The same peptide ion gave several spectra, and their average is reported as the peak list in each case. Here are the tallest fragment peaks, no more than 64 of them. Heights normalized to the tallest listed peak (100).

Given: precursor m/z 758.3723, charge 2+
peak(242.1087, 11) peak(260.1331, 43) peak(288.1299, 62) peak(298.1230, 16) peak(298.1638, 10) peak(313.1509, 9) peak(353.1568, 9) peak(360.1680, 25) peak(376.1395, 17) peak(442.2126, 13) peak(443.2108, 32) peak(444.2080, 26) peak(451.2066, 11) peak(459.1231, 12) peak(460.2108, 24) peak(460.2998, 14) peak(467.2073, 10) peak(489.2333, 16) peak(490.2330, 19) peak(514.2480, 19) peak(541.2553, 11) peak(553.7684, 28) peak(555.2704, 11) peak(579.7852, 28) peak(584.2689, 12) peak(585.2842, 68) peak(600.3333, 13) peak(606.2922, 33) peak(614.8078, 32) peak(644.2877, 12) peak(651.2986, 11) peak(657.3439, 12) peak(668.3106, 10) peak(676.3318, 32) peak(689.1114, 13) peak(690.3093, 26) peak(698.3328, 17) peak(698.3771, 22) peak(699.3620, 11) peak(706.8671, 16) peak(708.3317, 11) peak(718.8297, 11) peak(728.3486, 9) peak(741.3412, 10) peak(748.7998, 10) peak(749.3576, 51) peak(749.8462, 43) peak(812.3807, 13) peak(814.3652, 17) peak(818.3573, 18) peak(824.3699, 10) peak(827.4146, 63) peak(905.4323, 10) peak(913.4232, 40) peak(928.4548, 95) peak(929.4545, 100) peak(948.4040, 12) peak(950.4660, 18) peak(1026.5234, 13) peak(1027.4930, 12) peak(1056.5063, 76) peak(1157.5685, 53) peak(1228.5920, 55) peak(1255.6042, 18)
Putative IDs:
1) TWATQTELAAMHR (0.99)
Modified residues: none
Chemical formula: C65H102N20O20S
Theoretical neutral mass: 1514.7300 Da
Share of listed intensity explained: 59%
Residues whose order the peaks leave open: T1-W2, M11-R13
Explained peaks:
peak(242.1087, 11) [?] peak(260.1331, 43) [a2] peak(288.1299, 62) [b2] peak(298.1230, 16) [?] peak(298.1638, 10) [?] peak(313.1509, 9) [?] peak(353.1568, 9) [?] peak(360.1680, 25) [?] peak(376.1395, 17) [?] peak(442.2126, 13) [?] peak(443.2108, 32) [y3] peak(444.2080, 26) [?] peak(451.2066, 11) [?] peak(459.1231, 12) [?] peak(460.2108, 24) [b4] peak(460.2998, 14) [?] peak(467.2073, 10) [?] peak(489.2333, 16) [?] peak(490.2330, 19) [?] peak(514.2480, 19) [y4] peak(541.2553, 11) [?] peak(553.7684, 28) [?] peak(555.2704, 11) [?] peak(579.7852, 28) [?] peak(584.2689, 12) [?] peak(585.2842, 68) [y5] peak(600.3333, 13) [?] peak(606.2922, 33) [y11-17^2] peak(614.8078, 32) [y11^2] peak(644.2877, 12) [?] peak(651.2986, 11) [?] peak(657.3439, 12) [?] peak(668.3106, 10) [?] peak(676.3318, 32) [?] peak(689.1114, 13) [?] peak(690.3093, 26) [?] peak(698.3328, 17) [?] peak(698.3771, 22) [y6] peak(699.3620, 11) [?] peak(706.8671, 16) [?] peak(708.3317, 11) [?] peak(718.8297, 11) [?] peak(728.3486, 9) [?] peak(741.3412, 10) [?] peak(748.7998, 10) [?] peak(749.3576, 51) [parent-18^2] peak(749.8462, 43) [parent-17^2] peak(812.3807, 13) [?] peak(814.3652, 17) [?] peak(818.3573, 18) [b7] peak(824.3699, 10) [?] peak(827.4146, 63) [y7] peak(905.4323, 10) [?] peak(913.4232, 40) [b8-18] peak(928.4548, 95) [y8] peak(929.4545, 100) [y8 isotope] peak(948.4040, 12) [?] peak(950.4660, 18) [?] peak(1026.5234, 13) [?] peak(1027.4930, 12) [?] peak(1056.5063, 76) [y9] peak(1157.5685, 53) [y10] peak(1228.5920, 55) [y11] peak(1255.6042, 18) [?]

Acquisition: Organism(s): Zea mays. Fragmentation mode: CID.